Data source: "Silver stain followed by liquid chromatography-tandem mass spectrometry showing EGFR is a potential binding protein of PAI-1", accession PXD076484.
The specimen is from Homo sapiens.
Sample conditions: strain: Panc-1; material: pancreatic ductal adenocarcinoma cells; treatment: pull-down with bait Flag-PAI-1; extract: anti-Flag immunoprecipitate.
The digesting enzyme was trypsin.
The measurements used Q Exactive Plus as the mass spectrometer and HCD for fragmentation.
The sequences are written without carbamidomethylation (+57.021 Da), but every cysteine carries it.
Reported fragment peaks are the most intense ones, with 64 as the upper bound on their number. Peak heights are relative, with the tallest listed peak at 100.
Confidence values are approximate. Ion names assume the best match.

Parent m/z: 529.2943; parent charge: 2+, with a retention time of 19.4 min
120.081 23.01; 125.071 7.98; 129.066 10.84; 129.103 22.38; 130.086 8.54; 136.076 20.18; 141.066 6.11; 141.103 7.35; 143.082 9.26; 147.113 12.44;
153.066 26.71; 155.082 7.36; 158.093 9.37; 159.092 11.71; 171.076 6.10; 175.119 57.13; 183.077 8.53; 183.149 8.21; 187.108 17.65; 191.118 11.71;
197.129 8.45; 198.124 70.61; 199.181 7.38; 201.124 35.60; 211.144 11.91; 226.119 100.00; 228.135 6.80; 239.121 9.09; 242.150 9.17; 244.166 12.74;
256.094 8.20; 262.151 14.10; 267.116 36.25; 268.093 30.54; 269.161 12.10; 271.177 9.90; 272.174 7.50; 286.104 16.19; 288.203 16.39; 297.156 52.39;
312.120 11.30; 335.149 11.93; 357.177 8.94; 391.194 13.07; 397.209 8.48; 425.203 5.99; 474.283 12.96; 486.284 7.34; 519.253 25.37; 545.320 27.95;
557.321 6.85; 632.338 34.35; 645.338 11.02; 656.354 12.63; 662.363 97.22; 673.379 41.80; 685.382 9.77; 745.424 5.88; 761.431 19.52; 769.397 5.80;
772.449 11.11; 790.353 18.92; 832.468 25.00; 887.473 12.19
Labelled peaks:
y_1-H2O	129.103
y_1-NH3	130.086
y_1	147.113
b_1	155.082
a_2	198.124
b_2	226.119
internal-AAV	242.150
a_3	269.161
b_3	297.156
y_5-NH3	645.338
y_5	662.363
y_6	761.431
y_7	832.468
Match: (+26)-QAAVCQVKK
Match probability: 90%
Error: -0.9 ppm | Backbone bonds with an ion: 5 of 8 | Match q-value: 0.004 | Species: Homo sapiens